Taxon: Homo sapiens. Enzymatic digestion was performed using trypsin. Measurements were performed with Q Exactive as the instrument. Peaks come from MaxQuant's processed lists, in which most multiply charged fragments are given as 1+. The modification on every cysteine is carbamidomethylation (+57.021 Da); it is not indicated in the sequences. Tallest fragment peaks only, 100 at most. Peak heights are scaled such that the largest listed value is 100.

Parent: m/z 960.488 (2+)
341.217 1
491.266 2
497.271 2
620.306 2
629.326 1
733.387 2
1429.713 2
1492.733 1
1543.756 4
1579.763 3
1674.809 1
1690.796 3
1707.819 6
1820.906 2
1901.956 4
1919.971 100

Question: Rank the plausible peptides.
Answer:
1. VIQSSGGLSKDDIENMVK 99%

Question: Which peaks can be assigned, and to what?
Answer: 341.217 [b3] | 491.266 [y4] | 497.271 [b5-H2O] | 620.306 [y5] | 629.326 [b7] | 733.387 [y6] | 1429.713 [b14] | 1492.733 [y14] | 1543.756 [b15] | 1579.763 [y15] | 1674.809 [b16] | 1690.796 [y16-NH3] | 1707.819 [y16] | 1820.906 [y17] | 1919.971 [parent]

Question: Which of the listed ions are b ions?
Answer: b3, b7, b14, b15 and b16.

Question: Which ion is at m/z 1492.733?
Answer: You are looking at y14 at m/z 1492.733, which corresponds to the last 14 residues (SGGLSKDDIENMVK), charge 1+.